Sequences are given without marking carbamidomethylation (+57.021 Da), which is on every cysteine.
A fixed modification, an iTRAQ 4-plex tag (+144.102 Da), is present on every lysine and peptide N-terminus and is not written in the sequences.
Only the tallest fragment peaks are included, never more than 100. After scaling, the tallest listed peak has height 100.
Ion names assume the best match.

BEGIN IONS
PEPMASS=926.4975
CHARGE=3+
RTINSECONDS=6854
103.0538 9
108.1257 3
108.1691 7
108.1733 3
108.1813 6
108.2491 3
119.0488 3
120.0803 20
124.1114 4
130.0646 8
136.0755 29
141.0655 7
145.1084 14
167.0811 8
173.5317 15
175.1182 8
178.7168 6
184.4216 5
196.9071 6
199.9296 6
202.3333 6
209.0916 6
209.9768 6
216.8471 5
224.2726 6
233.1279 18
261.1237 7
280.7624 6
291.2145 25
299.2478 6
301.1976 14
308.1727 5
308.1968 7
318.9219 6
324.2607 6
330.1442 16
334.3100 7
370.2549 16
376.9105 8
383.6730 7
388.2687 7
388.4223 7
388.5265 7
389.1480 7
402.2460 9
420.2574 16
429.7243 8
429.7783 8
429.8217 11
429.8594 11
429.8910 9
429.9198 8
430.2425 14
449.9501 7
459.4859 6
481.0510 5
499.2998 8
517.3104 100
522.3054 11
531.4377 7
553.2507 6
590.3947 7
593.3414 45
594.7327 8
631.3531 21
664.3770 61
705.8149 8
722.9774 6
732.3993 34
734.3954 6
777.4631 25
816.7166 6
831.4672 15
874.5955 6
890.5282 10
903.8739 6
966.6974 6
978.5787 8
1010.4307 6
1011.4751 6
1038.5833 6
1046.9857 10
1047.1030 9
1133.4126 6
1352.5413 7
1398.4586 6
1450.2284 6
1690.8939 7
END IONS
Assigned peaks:
m/z 420.2574: y2 +KE
m/z 517.3104: y3 +P
m/z 631.3531: y4 +N
m/z 732.3993: y5 +T
m/z 831.4672: y6 +V
m/z 308.1727: b1 +Y
m/z 522.3054: b3 +TI
m/z 593.3414: b4 +A
m/z 664.3770: b5 +A
m/z 777.4631: b6 +L
m/z 402.2460: y2-H2O
m/z 499.2998: y3-H2O
m/z 136.0755: imm. Y
m/z 145.1084: intact tag
Match: YTIAALLSPYSYSTTAVVTNPKE (0.90)
Calculated monoisotopic mass: 2776.4778 Da; Intensity explained: 41%; Backbone bonds with an ion: 10 of 22; Protein match: Transthyretin (TTR, P02766); Position in protein: 125-147

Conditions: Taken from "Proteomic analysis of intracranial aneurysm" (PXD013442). The sample is from Homo sapiens. Pooled tissue disrupted in liquid nitrogen, lysed in 0.5% SDS/100 mM TEAB, BCA assay; serum pooled and depleted with MARS-14 column; iTRAQ labelling; LC-MS/MS on LTQ Orbitrap. Recorded for this sample: material: brain vessel tissue; groups in itraq mix: control and three intracranial aneurysm subgroups (pooled). Digest: trypsin. Fragmentation by HCD; spectra measured on LTQ Orbitrap.